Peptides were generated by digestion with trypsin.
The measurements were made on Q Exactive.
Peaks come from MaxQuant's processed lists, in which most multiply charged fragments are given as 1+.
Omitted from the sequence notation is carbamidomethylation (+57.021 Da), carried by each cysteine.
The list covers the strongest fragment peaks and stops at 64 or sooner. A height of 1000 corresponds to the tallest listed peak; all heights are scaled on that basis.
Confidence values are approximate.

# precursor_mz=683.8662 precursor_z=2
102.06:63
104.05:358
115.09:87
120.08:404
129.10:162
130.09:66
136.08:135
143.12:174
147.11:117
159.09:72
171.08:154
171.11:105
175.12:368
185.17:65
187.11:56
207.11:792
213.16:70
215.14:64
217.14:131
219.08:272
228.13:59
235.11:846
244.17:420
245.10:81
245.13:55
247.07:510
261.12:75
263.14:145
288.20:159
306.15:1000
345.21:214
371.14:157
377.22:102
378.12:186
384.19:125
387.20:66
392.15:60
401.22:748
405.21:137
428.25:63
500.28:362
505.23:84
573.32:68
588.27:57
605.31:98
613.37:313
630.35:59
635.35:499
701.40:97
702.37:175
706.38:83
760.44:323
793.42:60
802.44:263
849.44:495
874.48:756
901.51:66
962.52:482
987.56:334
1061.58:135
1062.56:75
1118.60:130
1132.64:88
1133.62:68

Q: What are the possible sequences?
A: SFAVLFEDLTPK - 99%

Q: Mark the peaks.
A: 102.06 (imm E); 120.08 (imm F); 129.10 (y1-H2O); 130.09 (y1-NH3); 143.12 (int AV-CO); 147.11 (y1); 171.11 (int AV); 185.17 (int VL-CO); 207.11 (a2); 213.16 (int VL); 215.14 (int LT); 235.11 (b2); 244.17 (y2); 306.15 (b3); 345.21 (y3); 377.22 (a4); 387.20 (b4-H2O); 392.15 (int FED); 405.21 (b4); 500.28 (b5-H2O); 505.23 (int LFED); 573.32 (y5); 702.37 (y6); 849.44 (y7); 962.52 (y8); 1132.64 (y10)

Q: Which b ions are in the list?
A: b2, b3 and b4.

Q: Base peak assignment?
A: m/z 306.15 corresponds to b3, i.e. the first 3 residues (SFA), charge 1+.